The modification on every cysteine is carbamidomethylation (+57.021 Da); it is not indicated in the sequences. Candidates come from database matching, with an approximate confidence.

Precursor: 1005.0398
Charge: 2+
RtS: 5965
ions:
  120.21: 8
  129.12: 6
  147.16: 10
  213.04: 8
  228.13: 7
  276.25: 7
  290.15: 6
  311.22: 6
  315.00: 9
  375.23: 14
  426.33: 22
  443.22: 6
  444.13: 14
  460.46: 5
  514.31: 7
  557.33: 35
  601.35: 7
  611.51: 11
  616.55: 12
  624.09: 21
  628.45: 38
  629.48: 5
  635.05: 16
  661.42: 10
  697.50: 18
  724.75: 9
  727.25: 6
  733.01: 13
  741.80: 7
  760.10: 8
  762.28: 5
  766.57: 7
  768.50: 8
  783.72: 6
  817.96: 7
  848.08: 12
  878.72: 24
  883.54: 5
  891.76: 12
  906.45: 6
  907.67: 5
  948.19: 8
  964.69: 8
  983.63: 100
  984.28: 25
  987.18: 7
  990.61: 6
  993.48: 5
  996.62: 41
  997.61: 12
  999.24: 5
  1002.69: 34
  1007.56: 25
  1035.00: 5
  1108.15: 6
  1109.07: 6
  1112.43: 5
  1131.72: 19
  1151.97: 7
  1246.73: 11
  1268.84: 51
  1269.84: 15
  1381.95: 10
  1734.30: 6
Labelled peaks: y1 +K (147.16); y2 +E (276.25); y3 +V (375.23); y6 +AAV (616.55); y10 (1002.69); y11 +E (1131.72); y12 +H (1268.84); y12^2 (635.05); y13 +I (1381.95); y14^2 +A (727.25); y15^2 +L (783.72); y16^2 +E (848.08); y17^2 +S (891.76); y18^2 +L (948.19); b2 +(+43.01)-AL (228.13); b4 +SE (444.13); b5 +L (557.33); b6 +A (628.45); b8 +IH (878.72); b9 +E (1007.56); b12 +PAA (1246.73); b12^2 (624.09); b13^2 +F (697.50); b14^2 +A (733.01); b15^2 +A (768.50); y1-H2O (129.12); b4-H2O (426.33); b9-NH3 (990.61); Imm-F (120.21); b6 isotope (629.48); y12 isotope (1269.84)
Proposed sequence: (+43.01)-ALSELAIHEPAAFAAVVEK
Conf.: 0.85
PTMs: carbamylation on the N-terminus
Formula: C91H145N23O28
Source protein: Large ribosomal subunit protein bL20 (rplT, A9W371)
Position in protein: 94-112
Precursor neutral mass: 2008.065 Da

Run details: Species sampled: Methylorubrum extorquens PA1. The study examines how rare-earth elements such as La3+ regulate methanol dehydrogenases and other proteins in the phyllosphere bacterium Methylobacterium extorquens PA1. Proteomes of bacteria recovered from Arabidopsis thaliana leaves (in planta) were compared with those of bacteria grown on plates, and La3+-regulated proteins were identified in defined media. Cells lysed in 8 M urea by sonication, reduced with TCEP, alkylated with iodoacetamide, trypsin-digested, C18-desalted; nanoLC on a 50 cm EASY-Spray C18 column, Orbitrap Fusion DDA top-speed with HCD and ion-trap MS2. Recorded for this sample: strain: PA1; material: bacterial cells. The proteins underwent trypsin digestion. Recorded with HCD fragmentation (instrument: Orbitrap Fusion). MS2 resolution: low (0.5 m/z tolerance).